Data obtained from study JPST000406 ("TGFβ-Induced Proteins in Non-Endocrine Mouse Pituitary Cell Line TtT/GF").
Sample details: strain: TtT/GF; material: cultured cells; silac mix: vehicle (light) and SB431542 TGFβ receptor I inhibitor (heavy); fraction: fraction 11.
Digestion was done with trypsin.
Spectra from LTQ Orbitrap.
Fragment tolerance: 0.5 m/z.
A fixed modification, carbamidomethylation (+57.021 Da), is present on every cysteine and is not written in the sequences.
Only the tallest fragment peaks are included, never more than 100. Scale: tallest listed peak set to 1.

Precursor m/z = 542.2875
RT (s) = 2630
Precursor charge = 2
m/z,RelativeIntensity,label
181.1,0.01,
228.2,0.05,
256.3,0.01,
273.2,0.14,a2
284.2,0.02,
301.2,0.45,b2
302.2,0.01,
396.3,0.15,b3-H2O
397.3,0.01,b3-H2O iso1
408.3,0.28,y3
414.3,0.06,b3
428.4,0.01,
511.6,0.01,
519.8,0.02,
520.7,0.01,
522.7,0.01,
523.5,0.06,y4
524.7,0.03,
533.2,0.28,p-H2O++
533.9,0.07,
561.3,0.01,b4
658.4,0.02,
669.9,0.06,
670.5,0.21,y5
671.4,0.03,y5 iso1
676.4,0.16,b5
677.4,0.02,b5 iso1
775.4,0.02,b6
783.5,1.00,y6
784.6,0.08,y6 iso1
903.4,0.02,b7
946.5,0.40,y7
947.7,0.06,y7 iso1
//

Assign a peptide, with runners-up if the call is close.
HYLFDVQR(+6.02) 0.99

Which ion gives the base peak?
At m/z 783.5 the ion is y6, which denotes the last 6 residues (LFDVQR), charge 1+.

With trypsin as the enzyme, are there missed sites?
Zero.